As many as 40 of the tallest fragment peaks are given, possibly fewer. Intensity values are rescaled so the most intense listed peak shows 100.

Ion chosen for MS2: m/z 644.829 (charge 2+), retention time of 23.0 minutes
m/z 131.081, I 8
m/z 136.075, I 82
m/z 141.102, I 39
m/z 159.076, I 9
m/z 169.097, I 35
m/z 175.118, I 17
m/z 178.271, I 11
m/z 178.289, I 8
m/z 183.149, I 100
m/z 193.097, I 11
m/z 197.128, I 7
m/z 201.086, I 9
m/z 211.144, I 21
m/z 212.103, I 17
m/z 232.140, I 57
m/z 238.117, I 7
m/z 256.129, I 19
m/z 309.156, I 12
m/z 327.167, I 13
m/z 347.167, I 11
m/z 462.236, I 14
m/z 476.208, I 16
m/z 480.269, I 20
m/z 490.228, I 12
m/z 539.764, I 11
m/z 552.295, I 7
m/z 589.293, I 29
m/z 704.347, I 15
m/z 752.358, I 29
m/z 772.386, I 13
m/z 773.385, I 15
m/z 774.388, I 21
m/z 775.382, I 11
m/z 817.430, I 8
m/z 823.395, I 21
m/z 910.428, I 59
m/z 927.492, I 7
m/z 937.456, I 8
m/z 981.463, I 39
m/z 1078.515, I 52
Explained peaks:
175.12  y1
232.14  y2
347.17  y3
476.21  y4
589.29  y5
752.36  y6
823.40  y7
910.43  y8
981.46  y9
1078.52  y10
539.76  y10²⁺
211.14  b2
183.15  a2
131.08  int(AS-CO)
141.10  int(PA-CO)
159.08  int(AS)
169.10  int(PA)
238.12  int(PAS-H2O)
256.13  int(PAS)
327.17  int(PASA)
490.23  int(PASAY)
136.08  immonium Y
Ranking:
  PLPASAYIEDGR, 99%
PTMs: none
Calculated monoisotopic mass: 1287.6459 Da
Share of listed intensity explained: 76%
Bond coverage: 10 of 11
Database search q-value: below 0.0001
From protein: Receptor-type tyrosine-protein phosphatase F (PTPRF, P10586)
Taxon: Homo sapiens
Neutral mass: 1287.643 Da
Order not shown by the fragments: P1-L2

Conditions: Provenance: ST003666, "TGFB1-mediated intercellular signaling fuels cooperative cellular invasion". Material from Homo sapiens was analysed. Recorded for this sample: material: conditioned medium; strain: leader subpopulation. Peptides were generated by digestion with trypsin. Peptides were fragmented with HCD and the spectra were recorded on Thermo Orbitrap Fusion Lumos Tribrid.